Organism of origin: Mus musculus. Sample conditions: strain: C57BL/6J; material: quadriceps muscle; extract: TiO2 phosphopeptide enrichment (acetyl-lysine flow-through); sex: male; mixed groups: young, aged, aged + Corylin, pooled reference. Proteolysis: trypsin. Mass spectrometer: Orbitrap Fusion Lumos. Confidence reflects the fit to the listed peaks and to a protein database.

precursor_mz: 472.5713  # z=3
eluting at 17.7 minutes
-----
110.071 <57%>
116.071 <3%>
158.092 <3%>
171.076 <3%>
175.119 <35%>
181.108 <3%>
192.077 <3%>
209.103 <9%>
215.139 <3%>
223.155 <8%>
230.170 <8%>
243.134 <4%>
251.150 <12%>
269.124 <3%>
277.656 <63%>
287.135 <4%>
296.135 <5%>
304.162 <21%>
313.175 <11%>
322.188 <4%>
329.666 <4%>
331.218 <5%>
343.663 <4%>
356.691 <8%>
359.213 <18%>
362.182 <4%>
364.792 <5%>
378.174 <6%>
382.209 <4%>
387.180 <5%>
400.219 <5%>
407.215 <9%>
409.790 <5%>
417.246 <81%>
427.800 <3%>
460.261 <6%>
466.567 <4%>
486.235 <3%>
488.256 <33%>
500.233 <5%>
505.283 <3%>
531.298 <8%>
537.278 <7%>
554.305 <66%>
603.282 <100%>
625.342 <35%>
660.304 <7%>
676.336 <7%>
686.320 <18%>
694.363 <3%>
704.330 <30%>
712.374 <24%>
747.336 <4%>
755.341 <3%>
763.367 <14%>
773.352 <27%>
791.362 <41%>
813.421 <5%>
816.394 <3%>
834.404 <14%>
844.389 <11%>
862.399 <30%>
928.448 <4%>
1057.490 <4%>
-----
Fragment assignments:
- 110.071: immonium H
- 158.092: y1-NH3
- 175.119: y1
- 181.108: internal-AH-CO
- 209.103: internal-AH
- 215.139: internal-LE-CO
- 223.155: internal-HL-CO
- 230.170: intact tag
- 243.134: internal-LE
- 251.150: internal-HL
- 277.656: y4(2+)
- 287.135: y2-NH3
- 296.135: internal-SAH
- 304.162: y2
- 313.175: y5(2+)
- 322.188: internal-AHL
- 331.218: a1
- 356.691: y6(2+)
- 359.213: b1
- 400.219: y3-NH3
- 407.215: y7(2+)
- 417.246: y3
- 460.261: a2
- 466.567: precursor-H2O(3+)
- 488.256: b2
- 500.233: b7(2+)
- 537.278: y4-NH3
- 554.305: y4
- 603.282: b3
- 625.342: y5
- 676.336: a4
- 686.320: b4-H2O
- 694.363: y6-H2O
- 704.330: b4
- 712.374: y6
- 763.367: a5
- 773.352: b5-H2O
- 791.362: b5
- 813.421: y7
- 834.404: a6
- 844.389: b6-H2O
- 862.399: b6
- 928.448: y8
- 1057.490: y9
Assignment: (+229.16)-EQ(+0.98)DTSAHLER
How sure: firm, 99%
PTMs: a TMT 6/10/11-plex tag on the N-terminus and deamidation on Q2; Elemental formula: C55[13C]4H95N16[15N]O23; Mass error: +2.1 ppm; Bond coverage: 9 of 9; Residues the ladder does not order: none